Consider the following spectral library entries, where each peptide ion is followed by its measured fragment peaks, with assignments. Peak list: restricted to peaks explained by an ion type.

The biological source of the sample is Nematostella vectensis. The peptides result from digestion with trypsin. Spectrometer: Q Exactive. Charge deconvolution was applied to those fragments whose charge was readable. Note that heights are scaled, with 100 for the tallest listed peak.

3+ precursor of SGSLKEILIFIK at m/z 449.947
	129.102 100% (y1-H2O)
	520.350 93% (y4)
	407.265 89% (y3)
	715.397 75% (b7)
	602.312 74% (b6)
	147.113 73% (y1)
	260.197 62% (y2)
	261.160 55% (internal IF)
	120.081 52% (immonium F)
	233.165 47% (internal IF-CO)
	633.433 46% (y5)
	145.061 38% (b2)
	130.086 35% (y1-NH3)
	687.403 33% (a7)
	117.066 31% (a2)
	584.303 30% (b6-H2O)
	374.244 27% (internal LIF)
	828.479 25% (b8)
	1003.654 23% (y8)
	1260.790 22% (y11)
	875.561 21% (y7)
	173.129 20% (internal SL-CO)
	227.175 20% (internal IL)
	697.386 19% (b7-H2O)
	199.180 16% (internal IL-CO)
	242.186 15% (y2-H2O)
	746.516 15% (y6)
	232.092 12% (b3)
	484.314 11% (internal LKEI)
	473.272 10% (b5)
	371.228 10% (internal LKE)
	327.167 9% (b4-H2O)
	1203.769 8% (y10)
	345.175 7% (b4)
	260.678 7% (y4++)
	458.262 6% (internal SLKE)
	621.894 6% (y11-H2O++)
	810.469 5% (b8-H2O)
	214.081 5% (b3-H2O)
	201.123 5% (internal SL)
	317.181 5% (a4)
	329.220 5% (internal SLK)
	102.055 5% (immonium E)
	356.218 4% (internal EIL)
	204.136 4% (y3++)
Probability: 0.99